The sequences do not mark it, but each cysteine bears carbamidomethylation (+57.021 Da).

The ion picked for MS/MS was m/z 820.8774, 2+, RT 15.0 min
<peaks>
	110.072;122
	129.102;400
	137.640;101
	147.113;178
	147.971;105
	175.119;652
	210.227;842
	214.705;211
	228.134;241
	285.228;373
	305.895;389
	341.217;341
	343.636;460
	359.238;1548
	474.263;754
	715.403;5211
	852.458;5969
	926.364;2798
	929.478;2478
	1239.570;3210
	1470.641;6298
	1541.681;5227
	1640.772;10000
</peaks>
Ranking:
1. VAGSEDDDHGALDIAR (prob. 99%)
Modifications: none | Elemental formula: C66H105N21O28 | Precursor mass error: -2.2 ppm | Bond coverage: 8 of 15 | Protein's organism: Chlamydomonas reinhardtii | Neutral mass: 1639.740 Da
Fragment ions:
ion	m/z
Imm-H	110.072
y1	175.119
b3	228.134
y3	359.238
y4	474.263
y7	715.403
y8	852.458
b9	926.364
y14	1470.641
y15	1541.681

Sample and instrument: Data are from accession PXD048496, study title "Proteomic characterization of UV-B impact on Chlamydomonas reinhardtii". The sample originates from Chlamydomonas reinhardtii. Sample details: material: cells, membrane-enriched pellet; treatment: control (UV-B blocked); time: 16 h; medium: High Salt Medium. The protease here was trypsin. Instrument: Q Exactive HF.